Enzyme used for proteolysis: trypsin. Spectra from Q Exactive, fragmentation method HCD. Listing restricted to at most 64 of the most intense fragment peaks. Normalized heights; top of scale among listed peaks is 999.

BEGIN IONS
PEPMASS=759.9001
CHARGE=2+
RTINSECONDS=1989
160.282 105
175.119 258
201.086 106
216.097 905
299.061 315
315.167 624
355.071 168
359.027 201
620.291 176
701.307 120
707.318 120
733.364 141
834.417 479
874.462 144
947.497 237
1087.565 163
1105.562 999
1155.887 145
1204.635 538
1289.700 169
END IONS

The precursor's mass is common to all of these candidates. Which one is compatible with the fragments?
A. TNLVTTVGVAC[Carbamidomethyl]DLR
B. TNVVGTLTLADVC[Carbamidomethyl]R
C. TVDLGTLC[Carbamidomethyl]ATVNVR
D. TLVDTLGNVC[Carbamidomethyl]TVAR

Best fit: B
b and y ions that find a matching peak: 3 for A, 9 for B, 1 for C and 1 for D.

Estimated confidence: firm
Assigned peaks:
1105.562 y10
216.097 b2
315.167 b3
1204.635 y11
834.417 y7
175.119 y1
947.497 y8
620.291 y5
1087.565 y10-H2O
733.364 y6